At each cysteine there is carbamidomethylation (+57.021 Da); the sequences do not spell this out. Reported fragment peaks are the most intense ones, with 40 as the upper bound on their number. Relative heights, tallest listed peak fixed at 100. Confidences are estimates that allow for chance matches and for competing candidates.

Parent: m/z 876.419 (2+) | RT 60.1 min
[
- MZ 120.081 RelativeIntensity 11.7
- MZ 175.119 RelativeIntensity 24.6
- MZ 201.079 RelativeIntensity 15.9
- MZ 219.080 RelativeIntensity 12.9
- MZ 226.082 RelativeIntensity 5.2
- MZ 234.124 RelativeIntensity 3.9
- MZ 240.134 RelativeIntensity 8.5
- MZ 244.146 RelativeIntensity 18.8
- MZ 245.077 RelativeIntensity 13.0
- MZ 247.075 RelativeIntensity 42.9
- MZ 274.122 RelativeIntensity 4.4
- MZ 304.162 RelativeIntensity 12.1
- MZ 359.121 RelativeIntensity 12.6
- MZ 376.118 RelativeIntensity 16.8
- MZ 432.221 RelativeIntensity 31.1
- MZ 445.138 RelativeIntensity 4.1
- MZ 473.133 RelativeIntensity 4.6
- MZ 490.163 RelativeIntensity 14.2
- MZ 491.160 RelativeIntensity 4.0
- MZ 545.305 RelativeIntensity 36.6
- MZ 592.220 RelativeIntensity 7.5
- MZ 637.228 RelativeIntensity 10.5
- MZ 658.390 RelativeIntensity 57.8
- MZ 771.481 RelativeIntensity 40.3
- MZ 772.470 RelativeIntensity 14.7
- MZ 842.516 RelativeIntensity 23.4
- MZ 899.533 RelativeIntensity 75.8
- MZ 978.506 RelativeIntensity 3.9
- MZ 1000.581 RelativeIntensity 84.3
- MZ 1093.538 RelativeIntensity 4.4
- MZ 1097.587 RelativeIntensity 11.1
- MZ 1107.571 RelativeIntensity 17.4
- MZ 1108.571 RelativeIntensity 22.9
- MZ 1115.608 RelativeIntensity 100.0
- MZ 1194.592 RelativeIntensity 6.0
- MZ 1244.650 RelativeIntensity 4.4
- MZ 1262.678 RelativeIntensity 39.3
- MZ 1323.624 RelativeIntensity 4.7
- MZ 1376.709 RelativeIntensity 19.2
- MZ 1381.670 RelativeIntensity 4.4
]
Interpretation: MDENFDTGAILLQER
Probability: 0.99
PTMs: none
Molecular formula: C74H118N20O27S
Calculated mass: 1750.8196 Da
Backbone bonds with an ion: 13 of 14
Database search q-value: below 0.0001
Protein: GDP-perosamine N-formyltransferase (wbkC, Q2YML4)
Protein positions: 138-152
Protein's organism: Brucella abortus
Precursor neutral mass: 1750.823 Da
Stretches of unproven order: M1-D2
Peaks accounted for: 175.119 = y_1+ +R, 304.162 = y_2+ +E, 432.221 = y_3+ +Q, 545.305 = y_4+ +L, 658.390 = y_5+ +L, 771.481 = y_6+ +I, 842.516 = y_7+ +A, 899.533 = y_8+ +G, 1000.581 = y_9+ +T, 1115.608 = y_10+ +D, 1262.678 = y_11+ +F, 1376.709 = y_12+ +N, 247.075 = b_2+ +MD, 376.118 = b_3+ +E, 490.163 = b_4+ +N, 637.228 = b_5+ +F, 473.133 = b_4-NH3+, 219.080 = a_2+, 245.077 = internal-DE, 359.121 = internal-DEN, 120.081 = immonium F

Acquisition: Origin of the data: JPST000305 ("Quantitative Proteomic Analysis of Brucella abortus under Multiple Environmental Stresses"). The origin of the sample is Brucella abortus. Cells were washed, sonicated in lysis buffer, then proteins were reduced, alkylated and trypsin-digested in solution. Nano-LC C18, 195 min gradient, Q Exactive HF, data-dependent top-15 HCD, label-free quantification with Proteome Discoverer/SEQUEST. Conditions of this sample: strain: 104-M; material: cells. Proteolysis was carried out with trypsin.